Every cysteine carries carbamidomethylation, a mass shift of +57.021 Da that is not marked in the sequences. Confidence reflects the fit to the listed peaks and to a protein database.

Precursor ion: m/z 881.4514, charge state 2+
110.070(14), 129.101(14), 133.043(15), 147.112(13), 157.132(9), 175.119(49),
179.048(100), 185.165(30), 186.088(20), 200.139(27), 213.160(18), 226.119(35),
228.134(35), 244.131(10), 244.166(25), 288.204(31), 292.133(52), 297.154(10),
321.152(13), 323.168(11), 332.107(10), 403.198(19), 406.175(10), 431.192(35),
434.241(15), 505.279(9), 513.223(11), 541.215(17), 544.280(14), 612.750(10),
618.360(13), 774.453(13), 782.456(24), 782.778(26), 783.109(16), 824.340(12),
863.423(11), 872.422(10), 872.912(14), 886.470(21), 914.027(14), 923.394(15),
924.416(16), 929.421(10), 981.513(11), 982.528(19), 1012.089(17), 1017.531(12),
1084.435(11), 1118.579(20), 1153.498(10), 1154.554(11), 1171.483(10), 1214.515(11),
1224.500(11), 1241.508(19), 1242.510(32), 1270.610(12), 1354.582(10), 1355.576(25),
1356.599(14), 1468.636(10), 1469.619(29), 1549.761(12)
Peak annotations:
a2 185.165
y8-NH3 886.470
y10 1118.579
b2 213.160
imm C(cam) 133.043
y1-H2O 129.101
y5 618.360
y1 147.112
y7 774.453
y14 1549.761
y9 1017.531
y4 505.279
Candidates:
#1 IVTDSQTNEGVLCVVK (very likely)
Mods: only the fixed ones; Formula: C74H128N20O27S; Error: -5.4 ppm; Intensity explained: 16%; Cleavages seen: 7 of 15; Species: Bos taurus; Order not shown by the fragments: I1-V2, T3-Q6, N8-E9, G10-V11, C13-V15

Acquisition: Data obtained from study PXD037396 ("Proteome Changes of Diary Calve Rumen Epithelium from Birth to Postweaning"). Sample: Bos taurus. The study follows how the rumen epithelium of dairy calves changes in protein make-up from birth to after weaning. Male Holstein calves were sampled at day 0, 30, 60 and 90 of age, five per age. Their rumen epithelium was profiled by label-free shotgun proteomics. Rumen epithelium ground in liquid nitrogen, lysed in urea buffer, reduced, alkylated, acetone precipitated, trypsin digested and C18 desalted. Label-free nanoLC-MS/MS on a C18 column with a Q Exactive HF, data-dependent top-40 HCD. Recorded for this sample: strain: Holstein; material: rumen epithelium. Proteolysis was carried out with trypsin. Note that the data were acquired on Q Exactive HF with HCD fragmentation.